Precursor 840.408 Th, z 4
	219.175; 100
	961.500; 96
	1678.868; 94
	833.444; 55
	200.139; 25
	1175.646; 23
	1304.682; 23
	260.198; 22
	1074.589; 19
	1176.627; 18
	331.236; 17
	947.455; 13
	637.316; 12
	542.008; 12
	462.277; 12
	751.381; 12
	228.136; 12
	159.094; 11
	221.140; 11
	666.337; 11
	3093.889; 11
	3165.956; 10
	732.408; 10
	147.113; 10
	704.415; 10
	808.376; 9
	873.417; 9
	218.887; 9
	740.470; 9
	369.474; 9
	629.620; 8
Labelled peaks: [(147.113, "y1 +K"), (260.198, "y2 +L"), (331.236, "y3 +A"), (462.277, "y4 +M"), (704.415, "y6 +EL"), (833.444, "y7 +E"), (961.500, "y8 +Q"), (1074.589, "y9 +L"), (1175.646, "y10 +T"), (1304.682, "y11 +E"), (228.136, "b2 +QV"), (808.376, "b14-NH3^2"), (873.417, "b15-H2O^2"), (200.139, "a2")]
Call: QVLDNLTM(ox)EKSDLEMQYETLQEELMALK
Match probability: 0.45
Competing matches: QVLDNLTMEKSDLEM(ox)QYETLQEELMALK - 0.45
Source protein: Keratin, type I cytoskeletal 9 (KRT9, P35527)
Organism: Homo sapiens
Precursor neutral mass: 3357.603 Da

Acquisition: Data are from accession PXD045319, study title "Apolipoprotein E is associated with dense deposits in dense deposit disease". Organism of origin: Homo sapiens. Proteolysis was carried out with trypsin.